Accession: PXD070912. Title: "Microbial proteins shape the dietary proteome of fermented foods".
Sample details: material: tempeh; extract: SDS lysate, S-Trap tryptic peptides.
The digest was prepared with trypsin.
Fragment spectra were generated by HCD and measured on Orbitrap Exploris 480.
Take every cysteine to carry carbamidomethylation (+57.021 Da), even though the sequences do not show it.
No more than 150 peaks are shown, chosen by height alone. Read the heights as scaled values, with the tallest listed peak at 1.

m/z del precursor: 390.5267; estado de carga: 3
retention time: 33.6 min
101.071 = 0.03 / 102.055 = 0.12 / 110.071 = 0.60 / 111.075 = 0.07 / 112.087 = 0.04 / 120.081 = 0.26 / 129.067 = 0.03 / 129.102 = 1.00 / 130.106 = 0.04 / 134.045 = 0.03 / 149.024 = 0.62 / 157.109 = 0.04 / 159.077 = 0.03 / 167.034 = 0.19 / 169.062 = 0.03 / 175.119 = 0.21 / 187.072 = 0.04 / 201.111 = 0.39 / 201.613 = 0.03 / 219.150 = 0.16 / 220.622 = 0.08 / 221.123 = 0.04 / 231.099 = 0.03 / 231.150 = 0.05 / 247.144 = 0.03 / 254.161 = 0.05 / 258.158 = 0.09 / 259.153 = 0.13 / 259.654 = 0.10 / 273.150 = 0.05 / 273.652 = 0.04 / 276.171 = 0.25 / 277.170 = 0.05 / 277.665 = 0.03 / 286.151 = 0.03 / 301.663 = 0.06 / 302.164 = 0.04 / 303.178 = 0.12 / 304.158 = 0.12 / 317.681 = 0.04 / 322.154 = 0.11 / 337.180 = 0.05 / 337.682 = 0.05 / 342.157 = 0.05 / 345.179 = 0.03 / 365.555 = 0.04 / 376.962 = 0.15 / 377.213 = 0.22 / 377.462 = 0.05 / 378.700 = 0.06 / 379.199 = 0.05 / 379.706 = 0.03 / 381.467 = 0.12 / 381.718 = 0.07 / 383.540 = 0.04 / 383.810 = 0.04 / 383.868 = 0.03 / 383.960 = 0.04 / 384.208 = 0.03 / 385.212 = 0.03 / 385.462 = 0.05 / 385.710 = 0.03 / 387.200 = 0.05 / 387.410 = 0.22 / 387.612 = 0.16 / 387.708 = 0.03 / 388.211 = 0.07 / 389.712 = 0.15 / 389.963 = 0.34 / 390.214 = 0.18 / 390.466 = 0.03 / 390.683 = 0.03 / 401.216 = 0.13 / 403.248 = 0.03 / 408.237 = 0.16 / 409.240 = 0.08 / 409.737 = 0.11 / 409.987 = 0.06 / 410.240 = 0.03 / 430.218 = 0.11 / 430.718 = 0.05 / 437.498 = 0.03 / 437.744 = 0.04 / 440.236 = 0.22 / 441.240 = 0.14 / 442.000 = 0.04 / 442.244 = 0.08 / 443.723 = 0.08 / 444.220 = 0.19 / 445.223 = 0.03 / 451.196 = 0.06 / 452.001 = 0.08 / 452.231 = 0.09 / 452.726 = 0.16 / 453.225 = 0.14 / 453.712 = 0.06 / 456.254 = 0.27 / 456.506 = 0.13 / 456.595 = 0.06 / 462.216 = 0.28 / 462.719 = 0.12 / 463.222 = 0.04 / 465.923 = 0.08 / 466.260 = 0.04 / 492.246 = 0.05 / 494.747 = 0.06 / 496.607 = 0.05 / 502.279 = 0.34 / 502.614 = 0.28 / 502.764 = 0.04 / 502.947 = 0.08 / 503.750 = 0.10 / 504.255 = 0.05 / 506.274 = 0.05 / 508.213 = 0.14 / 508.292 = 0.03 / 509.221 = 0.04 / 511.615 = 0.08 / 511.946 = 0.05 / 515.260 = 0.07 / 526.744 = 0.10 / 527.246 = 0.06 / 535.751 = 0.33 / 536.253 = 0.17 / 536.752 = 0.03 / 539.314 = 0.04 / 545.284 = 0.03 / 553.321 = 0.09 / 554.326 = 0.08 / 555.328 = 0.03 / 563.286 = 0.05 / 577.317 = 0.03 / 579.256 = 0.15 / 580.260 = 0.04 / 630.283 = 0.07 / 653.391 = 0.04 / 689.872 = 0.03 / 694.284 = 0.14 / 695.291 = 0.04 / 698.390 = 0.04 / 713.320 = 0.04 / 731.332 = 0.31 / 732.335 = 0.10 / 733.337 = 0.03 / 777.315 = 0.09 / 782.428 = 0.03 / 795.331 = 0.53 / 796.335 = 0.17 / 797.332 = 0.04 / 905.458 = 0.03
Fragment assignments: 102.06 = imm. E, 112.09 = imm. R-NH3, 120.08 = imm. F, 157.11 = y1-H2O, 175.12 = y1, 219.15 = a2, 247.14 = b2, 258.16 = y2-CH4SO, 322.15 = y2, 345.18 = int(KTD), 387.20 = y3-CH4SO, 430.22 = y8-CH4SO^2+, 430.72 = y8-CH4SO^2+ isotope, 444.22 = y4-CH4SO, 445.22 = y4-CH4SO isotope, 451.20 = y3, 462.22 = y8^2+, 462.72 = y8^2+ isotope, 463.22 = y8^2+ 2nd isotope, 492.25 = int(FKTD), 503.75 = y9-CH4SO^2+, 504.26 = y9-CH4SO^2+ isotope, 515.26 = y5-CH4SO, 526.74 = y9-H2O^2+, 527.25 = y9-H2O^2+ isotope, 535.75 = y9^2+, 536.25 = y9^2+ isotope, 536.75 = y9^2+ 2nd isotope, 579.26 = y5, 580.26 = y5 isotope, 630.28 = y6-CH4SO, 694.28 = y6, 695.29 = y6 isotope, 731.33 = y7-CH4SO, 732.34 = y7-CH4SO isotope, 733.34 = y7-CH4SO 2nd isotope, 777.32 = y7-H2O, 795.33 = y7, 796.34 = y7 isotope, 797.33 = y7 2nd isotope
Best candidate: VFKTDAGEM[+15.9949]R (99%)
Modifications: oxidation on M9 | Calculated monoisotopic mass: 1168.5547 Da | Precursor error: +3.1 ppm | Matched intensity: 30% | Cleavages seen: 8 of 9